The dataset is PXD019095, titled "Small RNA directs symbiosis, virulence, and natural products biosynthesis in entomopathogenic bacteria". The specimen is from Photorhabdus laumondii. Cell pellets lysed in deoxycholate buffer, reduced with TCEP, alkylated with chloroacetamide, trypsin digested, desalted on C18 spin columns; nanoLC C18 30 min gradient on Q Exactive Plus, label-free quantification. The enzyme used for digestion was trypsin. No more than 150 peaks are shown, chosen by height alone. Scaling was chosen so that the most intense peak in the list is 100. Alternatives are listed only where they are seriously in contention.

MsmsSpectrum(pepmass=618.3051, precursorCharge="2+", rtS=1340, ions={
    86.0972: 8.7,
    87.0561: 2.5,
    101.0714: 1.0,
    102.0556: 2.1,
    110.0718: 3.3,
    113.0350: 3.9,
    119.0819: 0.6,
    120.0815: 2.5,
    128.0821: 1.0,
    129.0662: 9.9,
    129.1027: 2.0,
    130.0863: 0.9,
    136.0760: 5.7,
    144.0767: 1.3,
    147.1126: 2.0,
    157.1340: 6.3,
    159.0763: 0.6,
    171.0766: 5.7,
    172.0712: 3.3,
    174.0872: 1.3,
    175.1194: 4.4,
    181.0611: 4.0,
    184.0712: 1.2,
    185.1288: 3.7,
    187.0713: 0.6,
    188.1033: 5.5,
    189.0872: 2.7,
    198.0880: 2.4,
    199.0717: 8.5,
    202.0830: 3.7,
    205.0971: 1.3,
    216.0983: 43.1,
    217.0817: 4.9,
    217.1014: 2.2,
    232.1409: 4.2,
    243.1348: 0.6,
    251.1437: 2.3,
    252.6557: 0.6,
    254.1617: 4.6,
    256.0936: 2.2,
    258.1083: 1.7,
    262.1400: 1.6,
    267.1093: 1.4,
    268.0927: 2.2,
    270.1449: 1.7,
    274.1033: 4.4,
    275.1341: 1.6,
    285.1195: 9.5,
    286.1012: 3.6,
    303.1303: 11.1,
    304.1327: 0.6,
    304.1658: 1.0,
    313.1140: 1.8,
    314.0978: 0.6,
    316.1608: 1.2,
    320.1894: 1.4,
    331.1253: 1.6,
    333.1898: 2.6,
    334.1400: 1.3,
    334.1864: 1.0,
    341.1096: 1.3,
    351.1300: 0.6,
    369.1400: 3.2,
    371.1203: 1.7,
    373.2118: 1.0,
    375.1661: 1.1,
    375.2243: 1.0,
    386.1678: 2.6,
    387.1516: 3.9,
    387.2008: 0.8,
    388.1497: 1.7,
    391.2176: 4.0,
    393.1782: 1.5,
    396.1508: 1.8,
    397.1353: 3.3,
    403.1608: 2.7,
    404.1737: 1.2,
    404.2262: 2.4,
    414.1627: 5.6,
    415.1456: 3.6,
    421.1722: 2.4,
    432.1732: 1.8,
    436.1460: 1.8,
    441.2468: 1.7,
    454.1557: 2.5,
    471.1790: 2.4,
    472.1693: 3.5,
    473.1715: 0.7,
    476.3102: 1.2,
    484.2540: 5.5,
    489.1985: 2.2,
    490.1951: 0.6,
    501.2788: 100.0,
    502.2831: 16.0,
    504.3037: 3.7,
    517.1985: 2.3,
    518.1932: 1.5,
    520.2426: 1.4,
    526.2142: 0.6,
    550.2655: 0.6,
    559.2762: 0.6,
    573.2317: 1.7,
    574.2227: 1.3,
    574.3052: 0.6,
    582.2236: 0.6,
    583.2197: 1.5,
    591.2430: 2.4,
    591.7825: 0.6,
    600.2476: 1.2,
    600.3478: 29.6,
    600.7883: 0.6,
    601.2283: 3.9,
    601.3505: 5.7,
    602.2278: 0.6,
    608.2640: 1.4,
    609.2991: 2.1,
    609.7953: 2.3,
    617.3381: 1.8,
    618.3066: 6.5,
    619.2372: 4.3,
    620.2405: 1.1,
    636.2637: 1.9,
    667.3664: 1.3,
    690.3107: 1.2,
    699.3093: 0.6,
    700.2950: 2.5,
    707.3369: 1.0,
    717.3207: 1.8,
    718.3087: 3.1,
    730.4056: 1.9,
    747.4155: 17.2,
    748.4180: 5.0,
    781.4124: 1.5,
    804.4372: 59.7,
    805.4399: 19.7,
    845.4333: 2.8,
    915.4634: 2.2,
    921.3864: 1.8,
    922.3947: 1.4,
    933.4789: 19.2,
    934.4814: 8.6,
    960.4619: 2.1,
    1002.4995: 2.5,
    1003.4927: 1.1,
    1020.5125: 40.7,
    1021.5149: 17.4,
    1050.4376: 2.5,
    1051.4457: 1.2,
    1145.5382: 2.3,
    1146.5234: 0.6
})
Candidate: TNSEGFVPATGR (99%)
PTMs: none
Molecular formula: C52H82N16O19
Calculated monoisotopic mass: 1234.5942 Da
Precursor error: +1.2 ppm
Explained intensity: 75%
Cleavages seen: 10 of 11
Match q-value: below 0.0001
Taxon: Photorhabdus laumondii
Neutral mass: 1234.596 Da
Peak annotations: 175.1194 is y1 | 232.1409 is y2 | 333.1898 is y3 | 404.2262 is y4 | 501.2788 is y5 | 600.3478 is y6 | 747.4155 is y7 | 804.4372 is y8 | 933.4789 is y9 | 1020.5125 is y10 | 216.0983 is b2 | 303.1303 is b3 | 432.1732 is b4 | 489.1985 is b5 | 636.2637 is b6 | 316.1608 is y3-NH3 | 387.2008 is y4-NH3 | 484.2540 is y5-NH3 | 915.4634 is y9-H2O | 1002.4995 is y10-H2O | 198.0880 is b2-H2O | 199.0717 is b2-NH3 | 285.1195 is b3-H2O | 286.1012 is b3-NH3 | 414.1627 is b4-H2O | 415.1456 is b4-NH3 | 472.1693 is b5-NH3 | 717.3207 is b7-H2O | 718.3087 is b7-NH3 | 188.1033 is a2 | 275.1341 is a3 | 404.1737 is a4 | 608.2640 is a6 | 609.2991 is parent-H2O^2+ | 609.7953 is parent-NH3^2+ | 618.3066 is parent^2+ | 159.0763 is TG internal | 174.0872 is NS-CO internal | 184.0712 is NS-H2O internal | 187.0713 is EG internal | 189.0872 is SE-CO internal | 202.0830 is NS internal | 205.0971 is GF internal | 217.0817 is SE internal | 256.0936 is SEG-H2O internal | 270.1449 is PAT internal | 274.1033 is SEG internal | 304.1658 is GFV internal | 313.1140 is NSE-H2O internal | 331.1253 is NSE internal | 334.1400 is EGF internal | 388.1497 is NSEG internal | 421.1722 is SEGF internal | 87.0561 is imm. N | 102.0556 is imm. E | 120.0815 is imm. F | 217.1014 is b2 13C | 304.1327 is b3 13C | 473.1715 is b5-NH3 13C | 490.1951 is b5 13C | 502.2831 is y5 13C | 601.3505 is y6 13C | 748.4180 is y7 13C | 805.4399 is y8 13C | 934.4814 is y9 13C | 1003.4927 is y10-H2O 13C | 1021.5149 is y10 13C
Apparently also in the isolation window: RPHLYNNNDINQLDK, 3+, precursor 618.65. Ions: 147.1126 is y1 | 254.1617 is b2 | 262.1400 is y2 | 375.2243 is y3 | 391.2176 is b3 | 504.3037 is b4 | 667.3664 is b5 | 730.4056 is y6 | 781.4124 is b6 | 845.4333 is y7